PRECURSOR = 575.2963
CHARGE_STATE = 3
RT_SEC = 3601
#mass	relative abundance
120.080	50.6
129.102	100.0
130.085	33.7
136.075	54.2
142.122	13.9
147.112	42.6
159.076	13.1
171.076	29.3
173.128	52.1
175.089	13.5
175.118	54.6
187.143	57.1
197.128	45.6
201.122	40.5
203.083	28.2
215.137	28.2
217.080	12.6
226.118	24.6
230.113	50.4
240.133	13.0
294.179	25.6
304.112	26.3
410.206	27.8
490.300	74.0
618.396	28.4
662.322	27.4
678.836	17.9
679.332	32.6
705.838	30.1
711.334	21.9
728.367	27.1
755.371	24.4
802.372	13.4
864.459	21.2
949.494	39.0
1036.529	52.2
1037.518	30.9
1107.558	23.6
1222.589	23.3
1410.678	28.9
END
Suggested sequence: ITVSTDASSEDKPVFK - high, 99%
Monoisotopic mass: 1722.8676 Da
Precursor error: -0.3 ppm
Explained intensity: 65%
Bond coverage: 12 of 15
From protein: G-protein coupled receptors family 1 profile domain-containing protein (MEDL_23405, A0A8S3RS92)
Species: Mytilus edulis
Precursor neutral mass: 1722.867 Da
Order taken from the database: I1-T2, S9-D11
Fragment annotation:
m/z 129.102: y1-H2O
m/z 490.300: y4
m/z 187.143: a2
m/z 1036.529: y9
m/z 173.128: int TV-CO
m/z 120.080: F immonium
m/z 197.128: y3++
m/z 147.112: y1
m/z 201.122: int TV
m/z 949.494: y8
m/z 130.085: y1-NH3
m/z 705.838: y13++
m/z 1410.678: y13
m/z 618.396: y5
m/z 215.137: b2
m/z 662.322: y12++
m/z 304.112: int STD
m/z 294.179: y2
m/z 755.371: y14++
m/z 1107.558: y10
m/z 1222.589: y11
m/z 159.076: int AS
m/z 217.080: int TD

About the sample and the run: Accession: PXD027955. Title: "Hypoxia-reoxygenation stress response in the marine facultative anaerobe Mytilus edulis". Sampled organism(s): Mytilus edulis. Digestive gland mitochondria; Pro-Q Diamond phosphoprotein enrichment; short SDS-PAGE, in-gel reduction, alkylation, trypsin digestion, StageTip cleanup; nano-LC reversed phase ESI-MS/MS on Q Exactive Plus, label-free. Conditions of this sample: material: digestive gland mitochondria; extract: phosphoprotein enrichment; treatment: hypoxia-reoxygenation (10 min anoxia, 15 min reoxygenation). The digest was prepared with trypsin.